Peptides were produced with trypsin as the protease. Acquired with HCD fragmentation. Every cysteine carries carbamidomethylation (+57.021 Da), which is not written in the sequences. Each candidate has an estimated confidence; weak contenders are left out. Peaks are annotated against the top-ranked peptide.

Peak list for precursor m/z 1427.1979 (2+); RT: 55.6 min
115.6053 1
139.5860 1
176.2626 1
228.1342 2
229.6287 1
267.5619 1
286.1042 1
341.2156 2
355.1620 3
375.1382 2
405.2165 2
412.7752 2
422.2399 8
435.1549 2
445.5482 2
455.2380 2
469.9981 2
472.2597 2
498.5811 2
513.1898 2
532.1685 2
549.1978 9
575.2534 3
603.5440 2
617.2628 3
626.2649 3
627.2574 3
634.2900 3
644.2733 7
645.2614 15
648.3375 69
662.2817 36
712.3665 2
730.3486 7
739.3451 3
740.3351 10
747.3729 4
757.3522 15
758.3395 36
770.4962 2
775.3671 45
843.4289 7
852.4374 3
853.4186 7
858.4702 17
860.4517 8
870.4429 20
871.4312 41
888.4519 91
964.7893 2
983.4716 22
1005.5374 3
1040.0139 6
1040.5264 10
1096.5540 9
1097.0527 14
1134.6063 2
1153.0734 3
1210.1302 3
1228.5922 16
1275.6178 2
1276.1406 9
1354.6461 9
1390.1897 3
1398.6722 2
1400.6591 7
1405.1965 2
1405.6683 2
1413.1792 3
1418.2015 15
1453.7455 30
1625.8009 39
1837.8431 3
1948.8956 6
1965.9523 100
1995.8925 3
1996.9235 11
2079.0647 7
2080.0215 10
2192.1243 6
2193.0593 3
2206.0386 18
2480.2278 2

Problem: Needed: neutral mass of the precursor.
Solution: Applying (m/z − 1.00728) × 2 yields 2852.381 Da.

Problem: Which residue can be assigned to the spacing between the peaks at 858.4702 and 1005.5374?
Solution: The interval measures 147.0672 and matches phenylalanine (F), residue mass 147.0684.

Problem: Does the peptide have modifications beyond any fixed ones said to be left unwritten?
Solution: No, none.

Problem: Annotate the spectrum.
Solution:
- y(3), 422.2399
- y(5), 648.3375
- y(7), 858.4702
- y(8), 1005.5374
- y(11), 1453.7455
- y(13), 1625.8009
- y(16), 1965.9523
- y(16)++, 983.4716
- y(17)++, 1040.0139
- y(18), 2192.1243
- y(18)++, 1096.5540
- y(20)++, 1210.1302
- b(4), 435.1549
- b(5), 549.1978
- b(6), 662.2817
- b(7), 775.3671
- b(8), 888.4519
- b(11), 1228.5922
- b(13), 1400.6591
- b(17), 1995.8925
- b(19), 2206.0386
- y(3)-NH3, 405.2165
- y(16)-NH3, 1948.8956
- b(3)-H2O, 286.1042
- b(5)-NH3, 532.1685
- b(6)-H2O, 644.2733
- b(6)-NH3, 645.2614
- b(7)-H2O, 757.3522
- b(7)-NH3, 758.3395
- b(8)-H2O, 870.4429
- b(8)-NH3, 871.4312
- a(6), 634.2900
- a(7), 747.3729
- a(8), 860.4517
- precursor-H2O++, 1418.2015
- internal NI, 228.1342
- internal PEQ, 355.1620
- internal MNIL, 472.2597
- internal PIPEQF, 712.3665
- y(18)++ isotope, 1097.0527

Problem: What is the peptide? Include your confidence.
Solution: SSEMNILIPQDGDYREFPIPEQFK, 0.99